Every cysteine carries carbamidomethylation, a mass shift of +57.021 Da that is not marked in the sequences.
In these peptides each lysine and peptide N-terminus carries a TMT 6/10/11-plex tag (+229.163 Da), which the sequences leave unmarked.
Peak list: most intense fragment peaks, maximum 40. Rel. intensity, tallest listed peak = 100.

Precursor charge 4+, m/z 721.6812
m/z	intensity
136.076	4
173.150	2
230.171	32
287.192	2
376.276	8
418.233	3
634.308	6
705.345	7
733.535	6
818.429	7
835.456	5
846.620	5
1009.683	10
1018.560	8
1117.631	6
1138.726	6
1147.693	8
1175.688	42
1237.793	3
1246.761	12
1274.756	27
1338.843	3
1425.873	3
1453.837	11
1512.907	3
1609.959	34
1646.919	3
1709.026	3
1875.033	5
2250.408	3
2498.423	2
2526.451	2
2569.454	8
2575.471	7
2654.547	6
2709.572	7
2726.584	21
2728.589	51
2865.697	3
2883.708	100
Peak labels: imm. Y 136.076 | whole tag 230.171 | b(1) 287.192 | y(1) 376.276 | b(2) 418.233 | b(4) 634.308 | b(5) 705.345 | y(2) 733.535 | b(6) 818.429 | y(3) 846.620 | y(4) 1009.683 | y(5) 1138.726 | a(7) 1147.693 | b(7) 1175.688 | y(6) 1237.793 | a(8) 1246.761 | b(8) 1274.756 | y(7) 1338.843 | y(8) 1425.873 | y(9) 1512.907 | y(10) 1609.959 | b(12) 1646.919 | y(11) 1709.026 | b(14) 1875.033 | y(14) 2250.408 | prec 2883.708
Candidate sequences: {"GMSEALKVPSSTVEYLKK": "very high, 99%"}
Mods: only the fixed ones
Chemical formula: C119[13C]16H227N25[15N]4O36S
Calculated mass: 2882.6962 Da
Explained intensity: 71%
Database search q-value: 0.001
From protein: Mth938 domain-containing protein (AAMDC, Q9H7C9)
Position in protein: 70-87
Organism: Homo sapiens
Measured neutral mass: 2882.696 Da
Order taken from the database: S3-E4

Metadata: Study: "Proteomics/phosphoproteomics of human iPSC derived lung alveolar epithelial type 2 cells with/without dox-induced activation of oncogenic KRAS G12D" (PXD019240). The specimen is from Homo sapiens. Conditions of this sample: strain: iPSC line with NKX2-1 GFP and SFTPC tdTomato reporters; material: iPSC-derived alveolar epithelial type 2 cells; genotype: doxycycline-inducible KRAS G12D in AAVS1; extract: whole proteome; tmt mix: doxycycline vs vehicle. Proteolysis: trypsin. The instrument in this experiment was Q Exactive HF-X. Fragments with a clear isotope pattern were recalculated as singly charged ions.